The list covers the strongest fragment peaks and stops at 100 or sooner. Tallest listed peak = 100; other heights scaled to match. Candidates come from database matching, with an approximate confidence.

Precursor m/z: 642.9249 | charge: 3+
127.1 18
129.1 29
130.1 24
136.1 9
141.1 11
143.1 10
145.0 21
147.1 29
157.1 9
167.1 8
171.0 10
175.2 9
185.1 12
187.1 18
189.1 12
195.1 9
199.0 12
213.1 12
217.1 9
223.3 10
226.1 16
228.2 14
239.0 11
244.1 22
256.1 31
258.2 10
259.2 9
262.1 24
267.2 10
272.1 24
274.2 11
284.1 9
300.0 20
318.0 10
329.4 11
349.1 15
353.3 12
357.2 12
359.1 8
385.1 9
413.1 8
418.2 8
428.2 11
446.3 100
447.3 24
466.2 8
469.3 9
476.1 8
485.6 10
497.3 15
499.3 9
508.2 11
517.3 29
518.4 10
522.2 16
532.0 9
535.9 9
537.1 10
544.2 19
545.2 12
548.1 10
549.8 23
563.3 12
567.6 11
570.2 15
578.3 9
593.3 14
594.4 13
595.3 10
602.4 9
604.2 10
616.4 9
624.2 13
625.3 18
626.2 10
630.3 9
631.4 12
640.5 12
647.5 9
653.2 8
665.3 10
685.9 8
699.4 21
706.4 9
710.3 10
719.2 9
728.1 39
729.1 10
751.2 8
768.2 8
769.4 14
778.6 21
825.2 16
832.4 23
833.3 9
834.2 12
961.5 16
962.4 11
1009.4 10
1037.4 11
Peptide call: GSETGSET(ph)HESDLAPSDK, probability 50% / GSETGS(ph)ETHESDLAPSDK, probability 35% / GSET(ph)GSETHESDLAPSDK, probability 10%
Localization is not certain.
From protein: Protein PRRC2A (Prrc2a, Q7TSC1)
Protein positions: 1103-1120
What each peak is, assuming the first:
  127.1 b2-H2O
  129.1 y1-H2O
  145.0 b2
  147.1 y1
  244.1 y2-H2O
  256.1 b3-H2O
  262.1 y2
  349.1 y3
  428.2 y4-H2O
  446.3 y4
  447.3 y4 isotope
  517.3 y5
  518.4 y5 isotope
  548.1 b10²⁺
  549.8 y10²⁺
  630.3 y6
  640.5 y11²⁺ or b12-H2O²⁺
  728.1 y14-H3PO4²⁺
  832.4 y8
  961.5 y9
  962.4 y9 isotope

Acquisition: The sample derives from Mus musculus. Spectra from Orbitrap Fusion Lumos. Fragment tolerance: 0.5 m/z.